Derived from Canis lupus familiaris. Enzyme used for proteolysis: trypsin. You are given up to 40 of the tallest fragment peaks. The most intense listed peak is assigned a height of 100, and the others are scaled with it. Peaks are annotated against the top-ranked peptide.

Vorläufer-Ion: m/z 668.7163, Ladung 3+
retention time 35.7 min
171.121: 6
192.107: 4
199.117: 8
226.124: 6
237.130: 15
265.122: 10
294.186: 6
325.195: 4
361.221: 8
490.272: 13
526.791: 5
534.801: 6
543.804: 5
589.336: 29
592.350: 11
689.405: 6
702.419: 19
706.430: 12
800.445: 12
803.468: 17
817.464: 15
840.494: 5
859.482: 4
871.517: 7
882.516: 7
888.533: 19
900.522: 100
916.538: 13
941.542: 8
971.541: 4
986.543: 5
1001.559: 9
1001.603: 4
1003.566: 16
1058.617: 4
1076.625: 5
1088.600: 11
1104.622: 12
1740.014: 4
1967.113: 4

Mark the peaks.
226.124 int(PQ); 265.122 b2+; 325.195 int(PQV); 361.221 y3+; 490.272 y4+; 543.804 b10-H2O++; 589.336 y5+; 592.350 b5+; 689.405 b6+; 702.419 y6+; 800.445 b7-NH3+; 803.468 y7+; 817.464 b7+; 882.516 y8-H2O+; 888.533 a8+; 900.522 y8+; 916.538 b8+; 986.543 b9-NH3+; 1003.566 b9+; 1076.625 a10+; 1088.600 y10+; 1104.622 b10+; 1740.014 y16+

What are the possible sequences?
YTKKAPQVSTPTLVEVSR, confident

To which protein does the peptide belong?
Albumin (ALB, P49822), residues 435 to 452.

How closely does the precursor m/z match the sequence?
That is an error of +10.9 ppm, since the calculated m/z is 668.7090.

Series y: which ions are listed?
y3, y4, y5, y6, y7, y8, y10 and y16.

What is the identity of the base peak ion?
The identity of the m/z 900.522 peak is y8+: the last 8 residues (PTLVEVSR), charge 1+.